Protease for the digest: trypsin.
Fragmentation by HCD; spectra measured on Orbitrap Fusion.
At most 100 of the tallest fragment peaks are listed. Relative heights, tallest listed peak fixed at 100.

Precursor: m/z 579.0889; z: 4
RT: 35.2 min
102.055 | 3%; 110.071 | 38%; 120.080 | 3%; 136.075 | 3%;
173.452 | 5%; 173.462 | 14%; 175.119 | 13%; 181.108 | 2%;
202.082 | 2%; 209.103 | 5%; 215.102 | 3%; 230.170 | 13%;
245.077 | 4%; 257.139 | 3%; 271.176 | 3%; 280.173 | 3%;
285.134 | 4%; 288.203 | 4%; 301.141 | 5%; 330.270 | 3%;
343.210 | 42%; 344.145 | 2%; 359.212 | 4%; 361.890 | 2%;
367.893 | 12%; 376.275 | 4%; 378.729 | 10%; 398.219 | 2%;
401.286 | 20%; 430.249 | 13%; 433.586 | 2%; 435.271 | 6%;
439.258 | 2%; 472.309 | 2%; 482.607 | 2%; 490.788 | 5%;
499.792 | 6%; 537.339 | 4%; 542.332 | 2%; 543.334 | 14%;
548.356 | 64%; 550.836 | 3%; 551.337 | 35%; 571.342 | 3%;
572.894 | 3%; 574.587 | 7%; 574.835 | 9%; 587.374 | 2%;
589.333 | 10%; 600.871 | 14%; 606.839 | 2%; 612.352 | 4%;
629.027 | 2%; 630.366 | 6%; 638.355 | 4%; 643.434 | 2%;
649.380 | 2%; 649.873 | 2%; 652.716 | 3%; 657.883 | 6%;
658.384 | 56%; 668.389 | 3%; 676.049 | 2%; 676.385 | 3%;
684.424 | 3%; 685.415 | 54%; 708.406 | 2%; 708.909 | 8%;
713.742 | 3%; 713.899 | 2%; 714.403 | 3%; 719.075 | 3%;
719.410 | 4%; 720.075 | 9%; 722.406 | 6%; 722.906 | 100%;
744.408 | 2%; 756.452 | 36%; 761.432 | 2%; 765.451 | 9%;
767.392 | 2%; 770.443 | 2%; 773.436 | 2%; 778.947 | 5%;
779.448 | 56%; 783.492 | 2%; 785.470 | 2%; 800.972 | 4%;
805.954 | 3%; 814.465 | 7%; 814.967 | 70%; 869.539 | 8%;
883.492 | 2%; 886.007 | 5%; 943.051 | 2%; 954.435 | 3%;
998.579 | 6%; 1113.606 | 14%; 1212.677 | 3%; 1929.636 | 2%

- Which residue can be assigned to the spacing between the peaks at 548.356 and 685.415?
  Taking the difference yields 137.059, in agreement with histidine (H), residue mass 137.059.

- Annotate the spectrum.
  - y1 +R, 175.12
- y2 +L, 288.20
- y3 +L, 401.29
- y4 +F, 548.36
- y5 +H, 685.42
- y5 2+, 343.21
- y6 +A, 756.45
- y6 2+, 378.73
- y7 +L, 869.54
- y7 2+, 435.27
- y8 +E, 998.58
- y8 2+, 499.79
- y9 +D, 1113.61
- y10 +V, 1212.68
- y10 2+, 606.84
- y11 2+ +K(tmt), 785.47
- y13 2+ +SN, 886.01
- b1 +(tmt)-E, 359.21
- b2 +A, 430.25
- b3 +L, 543.33
- b4 +S, 630.37
- b5 +N, 744.41
- b6 2+ +K(tmt), 551.34
- b7 2+ +V, 600.87
- b8 2+ +D, 658.38
- b9 2+ +E, 722.91
- b10 2+ +L, 779.45
- b11 2+ +A, 814.97
- b12 2+ +H, 883.49
- b12 3+, 589.33
- b13 3+ +F, 638.36
- b14 3+ +L, 676.05
- b15 3+ +L, 713.74
- y2-NH3, 271.18
- y5-NH3, 668.39
- y8-H2O 2+, 490.79
- b4-H2O, 612.35
- b6-H2O 2+, 542.33
- b8-H2O 2+, 649.38
- b8-NH3 2+, 649.87
- b9-H2O 2+, 713.90
- b10-H2O 2+, 770.44
- b11-H2O 2+, 805.95
- p-H2O 4+, 574.59
- p-NH3 4+, 574.84
- int. AH-CO, 181.11
- int. SN, 202.08
- int. AH, 209.10
- int. VD, 215.10
- int. DE, 245.08
- int. HF-CO, 257.14
- int. HF, 285.13
- int. VDE, 344.15
- int. HFL, 398.22
- int. NK(tmt), 472.31
- imm(E), 102.06
- imm(H), 110.07
- imm(F), 120.08
- tag ion, 230.17
- b14 3+ isotope, 676.39
- b9-H2O 2+ isotope, 714.40

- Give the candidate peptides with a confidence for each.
  (tmt)-EALSNK(tmt)VDELAHFLLR (confidence 0.99)